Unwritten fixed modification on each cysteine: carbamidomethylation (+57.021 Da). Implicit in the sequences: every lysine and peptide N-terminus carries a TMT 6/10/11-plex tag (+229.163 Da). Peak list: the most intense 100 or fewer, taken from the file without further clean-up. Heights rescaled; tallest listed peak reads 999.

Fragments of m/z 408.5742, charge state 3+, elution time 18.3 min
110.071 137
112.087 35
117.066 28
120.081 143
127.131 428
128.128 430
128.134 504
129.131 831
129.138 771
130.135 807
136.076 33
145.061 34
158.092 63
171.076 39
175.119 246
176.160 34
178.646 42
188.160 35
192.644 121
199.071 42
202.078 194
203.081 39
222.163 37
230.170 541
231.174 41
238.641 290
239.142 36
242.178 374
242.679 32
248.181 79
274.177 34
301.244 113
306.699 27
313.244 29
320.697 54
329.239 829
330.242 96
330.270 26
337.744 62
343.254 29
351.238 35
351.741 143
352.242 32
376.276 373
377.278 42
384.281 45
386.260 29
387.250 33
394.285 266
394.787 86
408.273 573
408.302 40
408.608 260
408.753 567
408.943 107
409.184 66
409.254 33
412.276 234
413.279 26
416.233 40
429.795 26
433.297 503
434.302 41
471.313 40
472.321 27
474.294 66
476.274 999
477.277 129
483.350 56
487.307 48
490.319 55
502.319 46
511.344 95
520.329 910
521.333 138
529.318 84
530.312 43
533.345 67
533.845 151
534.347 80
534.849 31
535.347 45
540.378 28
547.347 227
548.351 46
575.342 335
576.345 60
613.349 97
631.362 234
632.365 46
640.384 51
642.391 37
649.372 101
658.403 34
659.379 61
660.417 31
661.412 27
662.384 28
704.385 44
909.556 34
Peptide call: VM(ox)VESGK 0.99
Error: +0.9 ppm
Intensity explained: 63%
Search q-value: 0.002
Precursor neutral mass: 1222.701 Da
Stretches of unproven order: none
Fragment matches: [(117.066, "int(SG-CO)"), (127.131, "tag reporter"), (128.128, "tag reporter"), (128.134, "tag reporter"), (129.131, "tag reporter"), (129.138, "tag reporter"), (130.135, "tag reporter"), (145.061, "int(SG)"), (230.170, "tag ion"), (231.174, "tag ion iso1"), (301.244, "a1"), (329.239, "b1"), (330.242, "b1 iso1"), (376.276, "y1"), (377.278, "y1 iso1"), (412.276, "b2-CH4SO"), (413.279, "b2-CH4SO iso1"), (433.297, "y2"), (434.302, "y2 iso1"), (476.274, "b2"), (477.277, "b2 iso1"), (502.319, "y3-H2O"), (511.344, "b3-CH4SO"), (520.329, "y3"), (521.333, "y3 iso1"), (547.347, "a3"), (548.351, "a3 iso1"), (575.342, "b3"), (576.345, "b3 iso1"), (631.362, "y4-H2O"), (632.365, "y4-H2O iso1"), (640.384, "b4-CH4SO"), (649.372, "y4"), (704.385, "b4")]

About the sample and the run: The sample comes from Chryseobacterium sp. P567. Experimental condition: strain: WX1; material: cells; time: 24 h; medium: doxycycline degradation medium. Digestion: trypsin. Acquisition details: instrument Orbitrap Exploris 480, fragmentation HCD.